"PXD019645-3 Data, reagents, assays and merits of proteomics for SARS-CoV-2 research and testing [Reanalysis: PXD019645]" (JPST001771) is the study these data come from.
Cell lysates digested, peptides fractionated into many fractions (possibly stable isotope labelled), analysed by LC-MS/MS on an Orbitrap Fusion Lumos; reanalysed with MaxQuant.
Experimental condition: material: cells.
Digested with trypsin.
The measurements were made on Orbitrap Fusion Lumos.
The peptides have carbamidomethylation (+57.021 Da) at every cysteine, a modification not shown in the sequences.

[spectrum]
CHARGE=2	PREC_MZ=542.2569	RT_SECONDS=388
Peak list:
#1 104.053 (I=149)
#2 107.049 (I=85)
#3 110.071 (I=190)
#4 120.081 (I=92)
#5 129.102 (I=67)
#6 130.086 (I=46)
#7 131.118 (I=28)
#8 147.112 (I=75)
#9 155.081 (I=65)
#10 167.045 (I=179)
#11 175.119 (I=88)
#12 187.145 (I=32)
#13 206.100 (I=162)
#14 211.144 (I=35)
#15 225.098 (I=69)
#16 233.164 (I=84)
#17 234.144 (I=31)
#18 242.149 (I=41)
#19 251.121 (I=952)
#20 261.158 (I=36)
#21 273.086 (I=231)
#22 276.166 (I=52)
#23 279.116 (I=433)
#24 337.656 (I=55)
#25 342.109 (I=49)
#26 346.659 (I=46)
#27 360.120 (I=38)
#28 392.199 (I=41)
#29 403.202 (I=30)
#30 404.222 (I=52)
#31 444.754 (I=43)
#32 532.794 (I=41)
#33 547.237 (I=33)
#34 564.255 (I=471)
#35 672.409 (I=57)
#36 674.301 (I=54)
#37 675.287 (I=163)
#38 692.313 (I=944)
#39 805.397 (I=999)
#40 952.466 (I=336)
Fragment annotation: {"y1": 175.119, "y2": 276.166, "y3": 404.222, "y4": 564.255, "y5": 692.313, "y5^2+": 346.659, "y6": 805.397, "y6^2+": 403.202, "y7": 952.466, "b2": 279.116, "b3": 392.199, "y5-H2O": 674.301, "y5-NH3": 675.287, "y5-H2O^2+": 337.656, "a2": 251.121, "internal FI-CO": 233.164, "internal IQ": 242.149, "internal FI": 261.158, "Imm-M": 104.053, "Imm-F": 120.081}
Top candidate: MFIQCQTR (confidence 0.99)
Modifications: only the fixed ones | Chemical formula: C45H74N14O13S2 | Theoretical neutral mass: 1082.5001 Da | Intensity explained: 77% | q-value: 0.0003 | Measured neutral mass: 1082.499 Da | Order taken from the database: none